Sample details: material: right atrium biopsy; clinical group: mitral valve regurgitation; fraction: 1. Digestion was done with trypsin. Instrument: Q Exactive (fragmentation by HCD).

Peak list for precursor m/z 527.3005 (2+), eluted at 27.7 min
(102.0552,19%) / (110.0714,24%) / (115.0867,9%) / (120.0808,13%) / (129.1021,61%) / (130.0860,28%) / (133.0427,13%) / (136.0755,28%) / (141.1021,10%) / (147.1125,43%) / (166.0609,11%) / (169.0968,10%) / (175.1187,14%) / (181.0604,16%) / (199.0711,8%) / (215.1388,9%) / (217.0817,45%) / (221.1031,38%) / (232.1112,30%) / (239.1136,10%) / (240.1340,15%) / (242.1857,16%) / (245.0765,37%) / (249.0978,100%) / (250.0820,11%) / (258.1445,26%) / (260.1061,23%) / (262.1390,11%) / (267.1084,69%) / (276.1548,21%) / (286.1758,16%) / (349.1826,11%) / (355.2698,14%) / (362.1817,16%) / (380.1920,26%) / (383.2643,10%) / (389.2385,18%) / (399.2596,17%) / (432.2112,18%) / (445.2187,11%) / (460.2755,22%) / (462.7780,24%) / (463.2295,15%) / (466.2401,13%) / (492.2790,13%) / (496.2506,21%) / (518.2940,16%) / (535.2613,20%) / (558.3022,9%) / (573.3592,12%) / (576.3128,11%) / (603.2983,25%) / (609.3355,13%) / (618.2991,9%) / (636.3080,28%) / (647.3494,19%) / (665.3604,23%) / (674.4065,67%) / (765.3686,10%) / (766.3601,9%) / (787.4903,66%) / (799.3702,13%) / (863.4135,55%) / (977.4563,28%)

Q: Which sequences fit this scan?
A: Q[Deamidated]HITLALEK
Assignment confidence: almost certain

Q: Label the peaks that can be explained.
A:
a1 102.0552
immonium H 110.0714
y1-18 129.1021
y1-17 130.0860
y1 147.1125
int IT 215.1388
a2 239.1136
b2-18 249.0978
b2-17 250.0820
y2-18 258.1445
b2 267.1084
y2 276.1548
int TLA 286.1758
b3-18 362.1817
b3 380.1920
y3 389.2385
int ITLA 399.2596
y4 460.2755
y8^2 462.7780
b4-18 463.2295
prec-18^2 518.2940
y5 573.3592
b5-18 576.3128
b6-18 647.3494
b6 665.3604
y6 674.4065
y7 787.4903